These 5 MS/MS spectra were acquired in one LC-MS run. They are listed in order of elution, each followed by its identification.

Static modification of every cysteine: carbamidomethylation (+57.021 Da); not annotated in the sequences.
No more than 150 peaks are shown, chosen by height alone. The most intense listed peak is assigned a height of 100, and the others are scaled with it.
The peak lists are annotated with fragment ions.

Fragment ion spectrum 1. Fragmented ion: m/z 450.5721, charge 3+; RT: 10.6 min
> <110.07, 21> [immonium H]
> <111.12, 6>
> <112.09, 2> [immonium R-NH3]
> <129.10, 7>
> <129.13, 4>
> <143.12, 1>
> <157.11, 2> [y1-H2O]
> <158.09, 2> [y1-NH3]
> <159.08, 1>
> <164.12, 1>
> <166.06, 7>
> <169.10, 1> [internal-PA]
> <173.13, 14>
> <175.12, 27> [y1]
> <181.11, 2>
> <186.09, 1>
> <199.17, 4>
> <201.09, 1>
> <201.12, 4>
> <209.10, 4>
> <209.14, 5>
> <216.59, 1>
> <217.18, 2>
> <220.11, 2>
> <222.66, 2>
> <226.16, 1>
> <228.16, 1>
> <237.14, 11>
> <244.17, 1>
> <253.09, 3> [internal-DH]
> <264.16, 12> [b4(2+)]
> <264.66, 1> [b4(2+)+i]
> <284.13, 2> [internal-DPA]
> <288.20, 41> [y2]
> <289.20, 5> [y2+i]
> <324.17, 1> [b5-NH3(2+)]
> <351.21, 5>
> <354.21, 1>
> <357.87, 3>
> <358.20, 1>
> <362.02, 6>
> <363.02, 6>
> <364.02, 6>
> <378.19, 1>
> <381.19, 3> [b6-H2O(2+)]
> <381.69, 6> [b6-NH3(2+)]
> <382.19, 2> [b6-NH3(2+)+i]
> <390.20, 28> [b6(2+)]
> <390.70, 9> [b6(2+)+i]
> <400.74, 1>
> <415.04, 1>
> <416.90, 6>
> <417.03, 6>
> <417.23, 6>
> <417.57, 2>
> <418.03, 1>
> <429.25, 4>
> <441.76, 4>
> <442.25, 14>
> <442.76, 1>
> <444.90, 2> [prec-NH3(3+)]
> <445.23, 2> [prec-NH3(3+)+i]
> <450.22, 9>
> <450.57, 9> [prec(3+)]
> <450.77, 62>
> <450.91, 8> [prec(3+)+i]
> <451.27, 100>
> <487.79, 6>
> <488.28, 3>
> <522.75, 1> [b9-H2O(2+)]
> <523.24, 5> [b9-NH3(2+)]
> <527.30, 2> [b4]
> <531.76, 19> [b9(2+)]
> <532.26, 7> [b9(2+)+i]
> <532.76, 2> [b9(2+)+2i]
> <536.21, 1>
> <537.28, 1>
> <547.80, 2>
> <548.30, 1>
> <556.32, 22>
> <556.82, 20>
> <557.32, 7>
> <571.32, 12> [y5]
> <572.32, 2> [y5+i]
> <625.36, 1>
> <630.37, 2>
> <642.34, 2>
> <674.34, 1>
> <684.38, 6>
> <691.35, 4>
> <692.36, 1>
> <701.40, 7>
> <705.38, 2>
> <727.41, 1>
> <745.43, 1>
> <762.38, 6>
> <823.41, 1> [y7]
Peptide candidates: {"RVRDHDPADIR": "90%"}
PTMs: none
Theoretical neutral mass: 1348.6960 Da
Precursor mass error: -1.1 ppm
Residues whose order the peaks leave open: R1-D4, H5-D6, P7-D9

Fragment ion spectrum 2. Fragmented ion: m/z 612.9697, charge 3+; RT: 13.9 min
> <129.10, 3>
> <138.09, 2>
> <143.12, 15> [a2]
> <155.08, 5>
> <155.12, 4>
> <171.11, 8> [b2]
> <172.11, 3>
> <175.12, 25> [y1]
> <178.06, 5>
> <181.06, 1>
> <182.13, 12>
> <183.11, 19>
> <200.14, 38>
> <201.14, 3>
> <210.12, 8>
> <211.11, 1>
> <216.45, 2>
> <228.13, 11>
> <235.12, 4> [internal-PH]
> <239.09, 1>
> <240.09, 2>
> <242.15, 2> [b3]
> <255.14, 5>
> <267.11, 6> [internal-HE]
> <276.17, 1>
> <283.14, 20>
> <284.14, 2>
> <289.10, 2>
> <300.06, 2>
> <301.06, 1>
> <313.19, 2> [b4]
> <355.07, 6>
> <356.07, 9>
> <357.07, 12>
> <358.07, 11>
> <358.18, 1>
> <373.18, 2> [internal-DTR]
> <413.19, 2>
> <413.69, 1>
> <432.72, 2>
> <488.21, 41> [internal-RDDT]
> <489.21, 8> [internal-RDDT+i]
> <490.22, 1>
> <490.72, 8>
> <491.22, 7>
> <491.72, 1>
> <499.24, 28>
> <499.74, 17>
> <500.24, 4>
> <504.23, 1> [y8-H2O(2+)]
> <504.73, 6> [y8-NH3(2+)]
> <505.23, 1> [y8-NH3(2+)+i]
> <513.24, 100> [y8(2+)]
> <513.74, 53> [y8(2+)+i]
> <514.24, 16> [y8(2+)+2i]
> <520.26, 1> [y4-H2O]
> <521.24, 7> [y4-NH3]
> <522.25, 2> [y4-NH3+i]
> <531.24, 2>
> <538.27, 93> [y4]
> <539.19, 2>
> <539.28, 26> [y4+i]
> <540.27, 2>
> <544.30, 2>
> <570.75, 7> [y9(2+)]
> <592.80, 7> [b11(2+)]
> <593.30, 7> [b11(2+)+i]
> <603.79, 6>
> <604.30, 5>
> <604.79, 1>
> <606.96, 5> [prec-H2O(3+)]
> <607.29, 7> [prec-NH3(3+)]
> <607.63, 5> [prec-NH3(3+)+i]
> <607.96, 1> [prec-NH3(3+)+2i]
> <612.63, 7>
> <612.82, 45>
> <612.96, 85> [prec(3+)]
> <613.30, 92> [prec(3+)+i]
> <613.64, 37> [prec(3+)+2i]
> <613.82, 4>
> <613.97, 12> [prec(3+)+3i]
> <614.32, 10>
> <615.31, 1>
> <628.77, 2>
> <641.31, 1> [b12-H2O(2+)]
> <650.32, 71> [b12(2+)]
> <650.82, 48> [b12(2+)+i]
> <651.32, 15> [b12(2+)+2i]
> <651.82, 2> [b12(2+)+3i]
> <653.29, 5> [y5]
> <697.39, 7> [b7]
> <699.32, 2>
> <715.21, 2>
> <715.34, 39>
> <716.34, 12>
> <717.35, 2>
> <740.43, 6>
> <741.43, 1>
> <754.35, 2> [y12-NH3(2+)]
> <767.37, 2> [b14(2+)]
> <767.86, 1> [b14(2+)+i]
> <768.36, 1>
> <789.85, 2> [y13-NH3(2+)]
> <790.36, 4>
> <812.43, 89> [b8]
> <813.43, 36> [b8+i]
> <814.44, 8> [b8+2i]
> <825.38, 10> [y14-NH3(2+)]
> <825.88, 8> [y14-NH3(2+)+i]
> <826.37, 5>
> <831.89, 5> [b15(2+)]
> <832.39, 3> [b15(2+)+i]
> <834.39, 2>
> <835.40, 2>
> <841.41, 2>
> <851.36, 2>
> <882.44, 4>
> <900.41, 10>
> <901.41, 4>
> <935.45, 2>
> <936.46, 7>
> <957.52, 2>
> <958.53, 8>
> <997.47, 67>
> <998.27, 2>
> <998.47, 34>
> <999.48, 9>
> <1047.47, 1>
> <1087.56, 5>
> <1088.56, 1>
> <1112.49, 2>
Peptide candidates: {"AVAALRDDTRDDPHER": "99%"}
PTMs: none
Theoretical neutral mass: 1835.8874 Da
Precursor mass error: -0.1 ppm
Residues whose order the peaks leave open: A1-V2, L5-D7, T9-D11, P13-H14

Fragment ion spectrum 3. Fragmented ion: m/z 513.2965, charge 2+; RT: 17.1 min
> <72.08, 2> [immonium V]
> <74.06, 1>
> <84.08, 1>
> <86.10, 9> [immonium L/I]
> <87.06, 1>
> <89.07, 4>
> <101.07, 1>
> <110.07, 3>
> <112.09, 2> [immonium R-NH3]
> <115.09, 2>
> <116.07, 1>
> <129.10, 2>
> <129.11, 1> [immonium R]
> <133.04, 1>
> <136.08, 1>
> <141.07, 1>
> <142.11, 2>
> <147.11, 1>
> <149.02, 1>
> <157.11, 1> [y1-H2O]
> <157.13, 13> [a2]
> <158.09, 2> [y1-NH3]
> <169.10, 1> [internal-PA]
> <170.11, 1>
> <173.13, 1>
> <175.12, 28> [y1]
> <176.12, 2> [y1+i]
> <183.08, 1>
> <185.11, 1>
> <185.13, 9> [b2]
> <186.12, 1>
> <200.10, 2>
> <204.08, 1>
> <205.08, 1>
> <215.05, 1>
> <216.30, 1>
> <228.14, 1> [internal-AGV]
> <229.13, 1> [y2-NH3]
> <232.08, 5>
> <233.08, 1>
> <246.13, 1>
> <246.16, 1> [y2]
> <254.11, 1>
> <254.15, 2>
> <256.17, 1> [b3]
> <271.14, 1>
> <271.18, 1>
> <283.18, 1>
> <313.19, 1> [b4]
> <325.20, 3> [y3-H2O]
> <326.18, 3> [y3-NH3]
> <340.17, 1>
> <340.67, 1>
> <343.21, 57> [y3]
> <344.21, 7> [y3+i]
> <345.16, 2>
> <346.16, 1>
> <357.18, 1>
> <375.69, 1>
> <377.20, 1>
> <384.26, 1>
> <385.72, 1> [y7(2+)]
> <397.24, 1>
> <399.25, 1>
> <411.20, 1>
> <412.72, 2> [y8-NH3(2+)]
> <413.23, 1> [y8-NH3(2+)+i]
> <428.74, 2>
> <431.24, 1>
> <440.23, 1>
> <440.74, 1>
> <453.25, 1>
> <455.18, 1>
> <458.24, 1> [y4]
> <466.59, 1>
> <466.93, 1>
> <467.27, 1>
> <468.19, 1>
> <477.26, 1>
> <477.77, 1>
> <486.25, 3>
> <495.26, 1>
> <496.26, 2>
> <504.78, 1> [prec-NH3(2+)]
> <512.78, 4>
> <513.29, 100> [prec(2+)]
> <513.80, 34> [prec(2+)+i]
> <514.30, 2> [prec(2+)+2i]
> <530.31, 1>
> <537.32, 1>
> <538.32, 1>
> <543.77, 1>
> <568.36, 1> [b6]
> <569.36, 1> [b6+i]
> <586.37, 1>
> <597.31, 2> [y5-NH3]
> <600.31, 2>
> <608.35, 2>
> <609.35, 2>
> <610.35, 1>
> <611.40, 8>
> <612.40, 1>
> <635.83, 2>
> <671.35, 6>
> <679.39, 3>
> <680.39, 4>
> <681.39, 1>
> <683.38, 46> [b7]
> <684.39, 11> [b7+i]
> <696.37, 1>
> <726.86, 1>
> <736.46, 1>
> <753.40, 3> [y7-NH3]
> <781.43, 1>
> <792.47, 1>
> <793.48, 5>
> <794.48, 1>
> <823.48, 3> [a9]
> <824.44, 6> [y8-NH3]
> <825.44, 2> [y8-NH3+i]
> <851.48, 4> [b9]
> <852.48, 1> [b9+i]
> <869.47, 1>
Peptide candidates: {"ALAGVRDPAR": "99%"}
PTMs: none
Theoretical neutral mass: 1024.5778 Da
Precursor mass error: +0.7 ppm
Residues whose order the peaks leave open: A1-L2, V5-R6

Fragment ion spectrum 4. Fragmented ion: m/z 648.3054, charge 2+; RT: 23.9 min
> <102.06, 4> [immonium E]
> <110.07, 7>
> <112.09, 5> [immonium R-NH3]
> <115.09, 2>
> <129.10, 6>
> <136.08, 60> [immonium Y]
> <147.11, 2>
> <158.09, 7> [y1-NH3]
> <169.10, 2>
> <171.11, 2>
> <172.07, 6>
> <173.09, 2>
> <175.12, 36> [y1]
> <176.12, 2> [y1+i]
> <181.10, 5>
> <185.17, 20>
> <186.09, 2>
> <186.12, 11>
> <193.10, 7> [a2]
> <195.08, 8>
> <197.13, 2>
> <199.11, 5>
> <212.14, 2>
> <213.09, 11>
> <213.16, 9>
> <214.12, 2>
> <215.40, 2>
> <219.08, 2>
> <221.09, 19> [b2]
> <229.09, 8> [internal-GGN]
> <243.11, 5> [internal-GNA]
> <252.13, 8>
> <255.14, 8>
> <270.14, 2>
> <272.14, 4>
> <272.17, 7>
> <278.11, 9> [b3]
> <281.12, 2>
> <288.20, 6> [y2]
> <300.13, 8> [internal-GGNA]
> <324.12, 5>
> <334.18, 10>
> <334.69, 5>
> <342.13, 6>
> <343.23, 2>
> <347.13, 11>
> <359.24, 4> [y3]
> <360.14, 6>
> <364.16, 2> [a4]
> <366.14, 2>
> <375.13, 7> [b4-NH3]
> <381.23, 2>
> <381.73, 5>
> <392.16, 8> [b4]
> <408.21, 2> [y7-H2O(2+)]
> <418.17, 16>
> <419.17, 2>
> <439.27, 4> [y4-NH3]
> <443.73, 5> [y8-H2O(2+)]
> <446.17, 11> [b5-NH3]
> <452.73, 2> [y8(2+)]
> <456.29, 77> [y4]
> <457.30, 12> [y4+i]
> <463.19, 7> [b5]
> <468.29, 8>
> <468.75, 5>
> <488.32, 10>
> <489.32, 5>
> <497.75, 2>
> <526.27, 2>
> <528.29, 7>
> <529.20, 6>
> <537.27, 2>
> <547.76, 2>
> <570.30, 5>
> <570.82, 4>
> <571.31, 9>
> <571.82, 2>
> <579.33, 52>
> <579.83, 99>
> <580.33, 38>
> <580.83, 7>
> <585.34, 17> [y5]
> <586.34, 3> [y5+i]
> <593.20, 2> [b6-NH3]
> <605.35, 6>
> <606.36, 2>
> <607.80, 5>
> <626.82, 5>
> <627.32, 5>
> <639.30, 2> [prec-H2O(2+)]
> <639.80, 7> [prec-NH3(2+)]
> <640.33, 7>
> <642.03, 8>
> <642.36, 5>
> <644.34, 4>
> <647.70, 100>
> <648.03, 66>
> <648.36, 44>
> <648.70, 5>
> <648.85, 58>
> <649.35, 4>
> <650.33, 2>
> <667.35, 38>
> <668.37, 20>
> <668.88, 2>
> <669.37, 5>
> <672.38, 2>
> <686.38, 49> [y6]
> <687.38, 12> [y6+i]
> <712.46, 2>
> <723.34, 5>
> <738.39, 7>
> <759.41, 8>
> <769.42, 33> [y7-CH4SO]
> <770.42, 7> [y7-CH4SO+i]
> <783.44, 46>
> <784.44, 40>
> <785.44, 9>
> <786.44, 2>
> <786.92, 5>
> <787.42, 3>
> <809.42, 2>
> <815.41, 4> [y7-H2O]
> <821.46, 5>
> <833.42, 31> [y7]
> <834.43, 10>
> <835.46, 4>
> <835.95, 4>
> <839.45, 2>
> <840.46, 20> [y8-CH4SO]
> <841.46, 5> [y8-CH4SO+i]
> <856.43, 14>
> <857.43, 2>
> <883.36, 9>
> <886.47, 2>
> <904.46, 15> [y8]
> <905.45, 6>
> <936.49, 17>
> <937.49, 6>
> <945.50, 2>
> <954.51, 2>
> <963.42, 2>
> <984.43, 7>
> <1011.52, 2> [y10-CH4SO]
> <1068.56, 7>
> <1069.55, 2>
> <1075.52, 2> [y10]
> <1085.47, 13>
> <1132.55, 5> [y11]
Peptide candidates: {"YGGNAM(+15.99)TEPALR": "99%"}
PTMs: oxidation on M6
Theoretical neutral mass: 1294.5976 Da
Precursor mass error: -1.0 ppm
Residues whose order the peaks leave open: none

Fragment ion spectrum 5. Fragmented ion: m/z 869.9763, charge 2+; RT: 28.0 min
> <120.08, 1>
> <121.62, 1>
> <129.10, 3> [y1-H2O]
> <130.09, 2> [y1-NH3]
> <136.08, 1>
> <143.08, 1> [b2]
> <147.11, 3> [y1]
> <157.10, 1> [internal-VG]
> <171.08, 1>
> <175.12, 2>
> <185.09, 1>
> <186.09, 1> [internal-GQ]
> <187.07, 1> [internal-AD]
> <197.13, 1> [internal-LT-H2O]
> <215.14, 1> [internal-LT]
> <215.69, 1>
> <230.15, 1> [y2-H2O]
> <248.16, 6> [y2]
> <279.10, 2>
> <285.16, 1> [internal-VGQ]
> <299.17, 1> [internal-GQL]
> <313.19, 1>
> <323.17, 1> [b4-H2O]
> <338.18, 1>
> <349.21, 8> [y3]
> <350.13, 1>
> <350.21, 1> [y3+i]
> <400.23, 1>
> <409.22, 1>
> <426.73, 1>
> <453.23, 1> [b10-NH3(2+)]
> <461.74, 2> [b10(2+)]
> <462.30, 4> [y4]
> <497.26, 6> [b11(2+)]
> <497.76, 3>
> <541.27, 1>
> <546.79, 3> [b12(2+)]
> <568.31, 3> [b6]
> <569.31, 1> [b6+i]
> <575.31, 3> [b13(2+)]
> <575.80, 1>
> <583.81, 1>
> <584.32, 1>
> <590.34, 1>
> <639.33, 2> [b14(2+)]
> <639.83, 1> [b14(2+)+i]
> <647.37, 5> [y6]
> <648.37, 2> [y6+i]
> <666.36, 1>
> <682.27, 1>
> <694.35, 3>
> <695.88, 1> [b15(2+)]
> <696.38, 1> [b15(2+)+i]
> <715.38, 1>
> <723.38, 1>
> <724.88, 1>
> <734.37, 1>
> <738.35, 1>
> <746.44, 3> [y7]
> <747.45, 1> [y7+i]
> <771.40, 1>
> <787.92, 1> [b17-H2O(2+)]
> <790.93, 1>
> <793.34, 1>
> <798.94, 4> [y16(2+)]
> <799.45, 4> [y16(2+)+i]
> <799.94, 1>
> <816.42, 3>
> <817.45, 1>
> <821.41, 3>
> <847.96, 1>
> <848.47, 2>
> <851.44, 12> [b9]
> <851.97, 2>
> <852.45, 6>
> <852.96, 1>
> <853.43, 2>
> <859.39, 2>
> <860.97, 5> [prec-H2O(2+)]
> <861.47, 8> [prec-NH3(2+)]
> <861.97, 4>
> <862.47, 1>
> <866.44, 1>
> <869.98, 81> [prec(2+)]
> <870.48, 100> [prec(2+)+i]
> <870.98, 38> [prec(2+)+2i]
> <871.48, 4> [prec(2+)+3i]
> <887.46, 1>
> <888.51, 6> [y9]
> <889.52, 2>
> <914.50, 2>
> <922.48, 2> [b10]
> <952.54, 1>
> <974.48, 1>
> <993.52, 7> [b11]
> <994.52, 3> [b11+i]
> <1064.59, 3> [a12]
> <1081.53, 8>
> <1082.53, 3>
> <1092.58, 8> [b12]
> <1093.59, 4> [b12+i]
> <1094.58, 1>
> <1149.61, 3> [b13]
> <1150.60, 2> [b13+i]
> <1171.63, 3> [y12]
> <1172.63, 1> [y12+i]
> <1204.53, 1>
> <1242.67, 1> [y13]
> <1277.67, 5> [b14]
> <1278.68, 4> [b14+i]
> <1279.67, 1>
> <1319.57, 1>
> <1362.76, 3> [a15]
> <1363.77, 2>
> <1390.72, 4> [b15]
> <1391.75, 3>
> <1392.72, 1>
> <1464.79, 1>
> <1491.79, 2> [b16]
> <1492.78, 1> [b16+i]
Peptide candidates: {"AAPTRAPADAAVGQLTTK": "99%"}
PTMs: none
Theoretical neutral mass: 1737.9373 Da
Precursor mass error: +0.4 ppm
Residues whose order the peaks leave open: P3-R5, P7-D9

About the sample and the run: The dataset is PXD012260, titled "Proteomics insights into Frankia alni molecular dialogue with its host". The material is from Frankia alni ACN14a. Proteomic profiling of the nitrogen-fixing actinobacterium Frankia alni ACN14a to define proteins involved in its molecular dialogue with its actinorhizal plant host. Proteins were proteolysed with trypsin. MS/MS acquired on Q Exactive.